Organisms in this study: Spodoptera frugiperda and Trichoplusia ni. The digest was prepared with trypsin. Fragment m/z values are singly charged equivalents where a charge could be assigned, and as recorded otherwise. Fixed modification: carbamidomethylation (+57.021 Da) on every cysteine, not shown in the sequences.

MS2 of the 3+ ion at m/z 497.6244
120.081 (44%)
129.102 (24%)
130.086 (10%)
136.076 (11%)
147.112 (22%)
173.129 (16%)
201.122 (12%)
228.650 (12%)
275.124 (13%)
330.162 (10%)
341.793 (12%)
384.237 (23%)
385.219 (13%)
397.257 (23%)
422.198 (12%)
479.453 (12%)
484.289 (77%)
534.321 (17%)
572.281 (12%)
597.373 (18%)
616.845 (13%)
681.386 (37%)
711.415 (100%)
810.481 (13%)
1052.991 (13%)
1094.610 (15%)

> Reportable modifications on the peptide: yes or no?
No reportable modification.

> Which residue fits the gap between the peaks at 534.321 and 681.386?
The residue matching the gap of 147.065 is phenylalanine (F), residue mass 147.068.

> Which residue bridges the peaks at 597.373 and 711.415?
A gap of 114.042 fits asparagine (N), residue mass 114.043.

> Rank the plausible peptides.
{"IRDVINVFHHIK": "99%"}

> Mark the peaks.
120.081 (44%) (F immonium)
129.102 (24%) (y1-H2O)
130.086 (10%) (y1-NH3)
136.076 (11%) (unassigned)
147.112 (22%) (y1)
173.129 (16%) (unassigned)
201.122 (12%) (unassigned)
228.650 (12%) (unassigned)
275.124 (13%) (int HH)
330.162 (10%) (unassigned)
341.793 (12%) (unassigned)
384.237 (23%) (unassigned)
385.219 (13%) (b3)
397.257 (23%) (y3)
422.198 (12%) (unassigned)
479.453 (12%) (unassigned)
484.289 (77%) (b4)
534.321 (17%) (y4)
572.281 (12%) (unassigned)
597.373 (18%) (b5)
616.845 (13%) (unassigned)
681.386 (37%) (y5)
711.415 (100%) (b6)
810.481 (13%) (b7)
1052.991 (13%) (unassigned)
1094.610 (15%) (b9)

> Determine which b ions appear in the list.
b3, b4, b5, b6, b7 and b9.

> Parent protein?
SFRICE_023006 (SFRICE_023006, A0A2H1W2W1, Spodoptera frugiperda), residues 160 to 171 (other genes whose proteins hold it: 2).

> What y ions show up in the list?
y1, y3, y4 and y5.